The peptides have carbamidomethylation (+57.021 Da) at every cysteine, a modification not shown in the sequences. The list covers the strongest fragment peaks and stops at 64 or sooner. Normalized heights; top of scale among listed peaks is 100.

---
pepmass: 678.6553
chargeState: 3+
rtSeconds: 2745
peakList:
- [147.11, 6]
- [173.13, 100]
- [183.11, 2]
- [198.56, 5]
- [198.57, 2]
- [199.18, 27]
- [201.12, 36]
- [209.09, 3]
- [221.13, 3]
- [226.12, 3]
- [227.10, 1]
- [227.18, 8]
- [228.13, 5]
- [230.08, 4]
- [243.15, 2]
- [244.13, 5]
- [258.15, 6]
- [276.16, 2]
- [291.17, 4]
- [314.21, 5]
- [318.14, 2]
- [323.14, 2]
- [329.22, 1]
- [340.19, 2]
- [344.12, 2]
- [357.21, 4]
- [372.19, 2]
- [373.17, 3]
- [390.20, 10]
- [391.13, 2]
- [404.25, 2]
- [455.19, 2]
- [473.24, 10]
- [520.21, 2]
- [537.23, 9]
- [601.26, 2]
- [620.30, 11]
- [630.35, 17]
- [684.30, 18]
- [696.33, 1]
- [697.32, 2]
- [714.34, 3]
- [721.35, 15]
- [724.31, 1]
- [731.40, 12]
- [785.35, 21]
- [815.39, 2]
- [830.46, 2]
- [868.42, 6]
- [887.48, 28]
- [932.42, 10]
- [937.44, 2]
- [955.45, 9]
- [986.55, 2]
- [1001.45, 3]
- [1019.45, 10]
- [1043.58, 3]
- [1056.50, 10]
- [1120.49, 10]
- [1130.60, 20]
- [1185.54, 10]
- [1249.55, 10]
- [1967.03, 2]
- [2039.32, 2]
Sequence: SLLNDNKETSFTFM(ox)NEK
Estimated confidence: almost certain
Chemical formula: C87H136N22O32S | Mass error: +1.4 ppm | Bond coverage: 12 of 16 | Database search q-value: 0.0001 | Source protein: Putative profilin splice variant 4 (PFN1, G4VTE3) | Protein positions: 51-67 | Organism: Schistosoma mansoni | Neutral mass: 2032.944 Da | Order taken from the database: S1-L2, N4-K7
Matched peaks: {"y(1)": 147.11, "a(2)": 173.13, "b(2)-H2O": 183.11, "b(2)": 201.12, "int(LN)": 228.13, "int(ND)": 230.08, "int(NK)": 243.15, "y(2)-H2O": 258.15, "y(2)": 276.16, "b(3)": 314.21, "int(NDN)": 344.12, "y(3)-H2O": 372.19, "y(3)-NH3": 373.17, "y(3)": 390.20, "int(M(ox)NE)": 391.13, "y(4)-CH4SO": 473.24, "y(4)-NH3": 520.21, "y(4)": 537.23, "y(5)-CH4SO": 620.30, "y(5)": 684.30, "y(6)-CH4SO": 721.35, "y(6)": 785.35, "y(7)-CH4SO": 868.42, "y(7)": 932.42, "y(8)-CH4SO": 955.45, "y(8)": 1019.45, "y(9)-CH4SO": 1056.50, "y(9)": 1120.49, "y(10)-CH4SO": 1185.54, "y(10)": 1249.55}
Further peaks fit a co-eluting peptide: LISGVGVTPEISGK (2+), giving b(2) 227.18, y(3) 291.17, y(4) 404.25, y(6) 630.35, y(7) 731.40, y(8) 830.46, y(9) 887.48, y(10) 986.55, y(11) 1043.58, y(12) 1130.60

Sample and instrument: Origin (species): Schistosoma mansoni. Conditions of this sample: material: esophageal fragment; time: adult, 45 days after mouse infection. Digestion enzyme: trypsin.